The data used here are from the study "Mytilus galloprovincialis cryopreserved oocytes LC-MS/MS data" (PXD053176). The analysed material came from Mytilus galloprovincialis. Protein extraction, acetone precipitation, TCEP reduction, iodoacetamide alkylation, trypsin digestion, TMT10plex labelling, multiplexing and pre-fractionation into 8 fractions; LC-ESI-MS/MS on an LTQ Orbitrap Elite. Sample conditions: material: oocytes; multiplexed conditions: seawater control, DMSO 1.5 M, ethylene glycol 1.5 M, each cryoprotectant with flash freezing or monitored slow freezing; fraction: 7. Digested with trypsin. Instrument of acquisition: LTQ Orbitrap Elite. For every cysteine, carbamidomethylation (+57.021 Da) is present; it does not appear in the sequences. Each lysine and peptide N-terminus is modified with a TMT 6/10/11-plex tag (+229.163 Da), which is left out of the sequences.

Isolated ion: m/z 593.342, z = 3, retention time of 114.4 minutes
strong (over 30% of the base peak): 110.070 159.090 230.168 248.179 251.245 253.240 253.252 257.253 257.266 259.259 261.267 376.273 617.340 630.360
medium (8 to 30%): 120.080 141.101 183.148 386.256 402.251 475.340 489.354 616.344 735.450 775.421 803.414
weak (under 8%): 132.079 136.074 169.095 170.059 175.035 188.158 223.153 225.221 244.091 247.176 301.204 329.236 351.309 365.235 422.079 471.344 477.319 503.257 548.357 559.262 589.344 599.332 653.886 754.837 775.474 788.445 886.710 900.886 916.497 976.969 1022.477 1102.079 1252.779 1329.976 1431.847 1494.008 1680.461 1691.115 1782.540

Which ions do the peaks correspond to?
y1: 376.273
y2: 475.340
b1: 301.204
b2: 402.251
b5: 617.340
b6: 803.414
b7: 916.497
y9-NH3^2: 616.344
b5-H2O: 599.332
a5: 589.344
a6: 775.421
W immonium: 159.090
tag ion: 230.168

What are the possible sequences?
ATAGSWIASQTVK [secure]

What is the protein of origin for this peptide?
Proteasome subunit beta (MGAL_10B088456, A0A8B6FB32), residues 88 to 100.